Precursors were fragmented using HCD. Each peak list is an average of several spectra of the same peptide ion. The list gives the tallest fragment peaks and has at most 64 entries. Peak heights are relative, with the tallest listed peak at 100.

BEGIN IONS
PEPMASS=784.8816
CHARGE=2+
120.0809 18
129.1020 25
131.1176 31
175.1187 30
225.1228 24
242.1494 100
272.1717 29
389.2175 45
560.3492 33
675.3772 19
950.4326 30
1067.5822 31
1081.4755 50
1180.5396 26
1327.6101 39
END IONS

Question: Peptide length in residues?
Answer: It has 13 residues.

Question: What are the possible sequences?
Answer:
1. IQFVMC(cam)DDGSLKR 99%

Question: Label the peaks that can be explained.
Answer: [(120.0809, "immonium F"), (175.1187, "y1"), (225.1228, "b2-NH3"), (242.1494, "b2"), (389.2175, "b3"), (560.3492, "y5"), (675.3772, "y6"), (950.4326, "y8"), (1081.4755, "y9"), (1180.5396, "y10"), (1327.6101, "y11")]